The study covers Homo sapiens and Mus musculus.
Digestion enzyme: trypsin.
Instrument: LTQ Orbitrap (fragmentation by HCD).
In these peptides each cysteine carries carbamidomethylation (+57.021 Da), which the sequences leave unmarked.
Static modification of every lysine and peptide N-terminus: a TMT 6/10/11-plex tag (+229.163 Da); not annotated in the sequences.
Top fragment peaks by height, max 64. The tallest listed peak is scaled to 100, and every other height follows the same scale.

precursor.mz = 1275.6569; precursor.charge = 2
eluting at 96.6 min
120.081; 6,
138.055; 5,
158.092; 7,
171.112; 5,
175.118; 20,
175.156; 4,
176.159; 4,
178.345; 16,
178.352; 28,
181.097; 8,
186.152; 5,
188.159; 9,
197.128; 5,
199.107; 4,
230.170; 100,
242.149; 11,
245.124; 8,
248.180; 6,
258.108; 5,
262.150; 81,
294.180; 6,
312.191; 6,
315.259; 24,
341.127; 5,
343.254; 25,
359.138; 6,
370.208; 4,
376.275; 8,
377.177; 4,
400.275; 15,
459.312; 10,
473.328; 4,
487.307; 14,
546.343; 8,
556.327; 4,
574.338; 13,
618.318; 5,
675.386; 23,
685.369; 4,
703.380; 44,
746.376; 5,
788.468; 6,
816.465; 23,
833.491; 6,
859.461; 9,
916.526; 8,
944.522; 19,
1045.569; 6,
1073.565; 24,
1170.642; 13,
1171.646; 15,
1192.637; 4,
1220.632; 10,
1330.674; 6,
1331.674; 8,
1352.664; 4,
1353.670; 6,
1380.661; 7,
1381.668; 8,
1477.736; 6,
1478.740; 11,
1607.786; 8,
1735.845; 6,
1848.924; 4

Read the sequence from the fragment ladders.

The precursor's neutral mass is 2549.299 Da, given m/z 1275.6569 and charge 2+.

Start at 19.018 (water plus a proton) and follow the y series from the C-terminus:
y1 175.118: +156.100 = R
y2 262.150: +87.032 = S
y3 377.177: +115.027 = D
y5 618.318: +241.141 = a mass that would fit L/I + Q
y6 746.376: +128.058 = Q
y7 859.461: +113.085 = L/I
y ion 1170.642: +311.181 = a gap, left open
y ion 1330.674: +160.032 = C(+57.02)
From the last y ion to the intact peptide (MH+): 1219.63 = a gap, left open

b ladder, read from the N-terminal end, beginning with a proton (1.007):
b1 343.254: +342.247 = L/I with the terminal +229.16
b2 400.275: +57.021 = G
b3 487.307: +87.032 = S
b4 574.338: +87.031 = S
b5 703.380: +129.042 = E
b6 816.465: +113.085 = L/I
b7 944.522: +128.057 = Q
b8 1073.565: +129.043 = E
b9 1220.632: +147.067 = F
b10 1380.661: +160.029 = C(+57.02)

What the steps support is LGSSELQEFC[311.181 Da]LQ[241.141 Da]DSR; they leave the rest open. L is written for L/I.

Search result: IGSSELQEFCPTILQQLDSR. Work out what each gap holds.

311.181 = PTI (calculated 311.185)
241.141 = QL (calculated 241.143)
Peptide mass: 2549.300 Da (calculated).

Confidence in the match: confident, 99%
Annotated peaks:
ion	m/z
tag ion	230.17
y2	262.15
b5	703.38
b1	343.25
a1	315.26
b8	1073.57
b6	816.47
a5	675.39
y1	175.12
b7	944.52
b2	400.28
y10 isotope	1171.65
b3	487.31
b4	574.34
y10	1170.64
internal LQ	242.15
b9	1220.63
a3	459.31
y7	859.46
y2-NH3	245.12
y11 isotope	1331.67
b10 isotope	1381.67
a7	916.53
a4	546.34
internal PT-H2O	181.10
y1-NH3	158.09
b10	1380.66
y11	1330.67
immonium F	120.08
a8	1045.57
a6	788.47
a10 isotope	1353.67
internal PTI	312.19
internal PTI-H2O	294.18
internal CPT	359.14
y6	746.38
internal QE	258.11
y5	618.32
internal CPT-H2O	341.13
internal PT-CO	171.11
internal PT	199.11
a10	1352.66
y3	377.18
b5-H2O	685.37
a9	1192.64
b4-H2O	556.33
internal LQQ	370.21